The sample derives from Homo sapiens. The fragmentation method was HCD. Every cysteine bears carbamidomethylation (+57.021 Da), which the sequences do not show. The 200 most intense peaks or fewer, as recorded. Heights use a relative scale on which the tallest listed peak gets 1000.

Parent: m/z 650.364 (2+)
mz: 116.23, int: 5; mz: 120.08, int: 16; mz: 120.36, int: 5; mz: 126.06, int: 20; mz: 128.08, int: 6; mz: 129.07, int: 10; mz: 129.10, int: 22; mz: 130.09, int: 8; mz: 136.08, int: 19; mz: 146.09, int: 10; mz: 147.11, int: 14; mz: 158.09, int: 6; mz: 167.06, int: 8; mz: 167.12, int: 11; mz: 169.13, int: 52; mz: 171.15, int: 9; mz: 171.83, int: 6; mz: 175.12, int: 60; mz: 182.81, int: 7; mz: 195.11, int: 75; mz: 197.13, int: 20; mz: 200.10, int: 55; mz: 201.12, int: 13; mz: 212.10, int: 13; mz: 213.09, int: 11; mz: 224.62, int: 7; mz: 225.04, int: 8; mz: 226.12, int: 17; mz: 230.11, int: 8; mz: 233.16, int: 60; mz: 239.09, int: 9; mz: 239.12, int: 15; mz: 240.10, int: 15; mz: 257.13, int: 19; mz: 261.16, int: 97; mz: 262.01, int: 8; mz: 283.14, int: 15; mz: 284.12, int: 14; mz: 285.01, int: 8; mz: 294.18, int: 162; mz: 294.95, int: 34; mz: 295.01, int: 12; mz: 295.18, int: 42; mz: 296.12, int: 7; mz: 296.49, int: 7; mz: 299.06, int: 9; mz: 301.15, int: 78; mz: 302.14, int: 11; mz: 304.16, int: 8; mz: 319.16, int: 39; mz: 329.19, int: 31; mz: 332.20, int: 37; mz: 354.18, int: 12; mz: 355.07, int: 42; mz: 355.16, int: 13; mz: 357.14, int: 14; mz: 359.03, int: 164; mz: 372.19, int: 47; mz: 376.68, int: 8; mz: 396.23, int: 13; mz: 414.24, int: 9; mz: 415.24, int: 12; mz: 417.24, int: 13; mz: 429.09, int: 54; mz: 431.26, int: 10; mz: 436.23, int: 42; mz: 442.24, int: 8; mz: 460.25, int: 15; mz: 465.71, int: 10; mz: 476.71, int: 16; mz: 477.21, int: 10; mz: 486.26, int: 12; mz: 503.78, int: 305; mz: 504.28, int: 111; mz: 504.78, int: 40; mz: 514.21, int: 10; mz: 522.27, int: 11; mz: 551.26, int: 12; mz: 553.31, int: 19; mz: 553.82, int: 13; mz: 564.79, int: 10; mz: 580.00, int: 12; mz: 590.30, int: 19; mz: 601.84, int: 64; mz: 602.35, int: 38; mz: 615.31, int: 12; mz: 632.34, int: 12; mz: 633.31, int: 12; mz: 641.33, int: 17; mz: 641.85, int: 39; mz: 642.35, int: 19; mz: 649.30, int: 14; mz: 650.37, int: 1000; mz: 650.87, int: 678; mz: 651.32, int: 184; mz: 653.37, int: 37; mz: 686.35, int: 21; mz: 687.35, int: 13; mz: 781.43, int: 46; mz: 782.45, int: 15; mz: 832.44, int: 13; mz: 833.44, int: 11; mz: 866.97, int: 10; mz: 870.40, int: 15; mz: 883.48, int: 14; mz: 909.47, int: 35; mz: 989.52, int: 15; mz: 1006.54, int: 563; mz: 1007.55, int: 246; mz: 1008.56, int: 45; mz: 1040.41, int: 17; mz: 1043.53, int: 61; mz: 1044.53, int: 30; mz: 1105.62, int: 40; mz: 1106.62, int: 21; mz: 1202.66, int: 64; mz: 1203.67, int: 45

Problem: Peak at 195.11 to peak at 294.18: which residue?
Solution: Delta = 99.07; match: valine (V) (residue mass 99.07).

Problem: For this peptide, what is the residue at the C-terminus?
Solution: Arginine, symbol R.

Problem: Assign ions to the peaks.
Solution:
650.37 precursor(2+)
650.87 precursor(2+) isotope
1006.54 y(8)
503.78 y(8)(2+)
1007.55 y(8) isotope
294.18 b(3)
504.28 y(8)(2+) isotope
195.11 b(2)
1202.66 y(10)
601.84 y(10)(2+)
175.12 y(1)
169.13 internal PV-CO
781.43 y(6)
1203.67 y(10) isotope
1008.56 y(8) 2nd isotope
295.18 b(3) isotope
1105.62 y(9)
504.78 y(8)(2+) 2nd isotope
641.85 precursor-NH3(2+)
602.35 y(10)(2+) isotope
653.37 y(5)
909.47 y(7)
1106.62 y(9) isotope
197.13 internal PV
257.13 internal QQ
642.35 precursor-NH3(2+) isotope
553.31 y(9)(2+)
226.12 internal PQ
989.52 y(8)-NH3
883.48 b(8)
417.24 y(3)
553.82 y(9)(2+) isotope
354.18 internal PQQ
167.12 a(2)
442.24 b(8)(2+)
304.16 y(2)
158.09 y(1)-NH3

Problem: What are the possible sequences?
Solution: PPVPQQHVLER (prob. 0.99)

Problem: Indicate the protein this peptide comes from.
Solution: Zinc finger CCCH domain-containing protein 3 (ZC3H3, Q8IXZ2), residues 103 to 113.

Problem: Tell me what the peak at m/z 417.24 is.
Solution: The annotation at m/z 417.24 is y(3), which stands for the last 3 residues (LER), charge 1+.

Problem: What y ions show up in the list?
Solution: y1, y2, y3, y5, y6, y7, y8, y9 and y10.

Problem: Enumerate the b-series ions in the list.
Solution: b2, b3 and b8.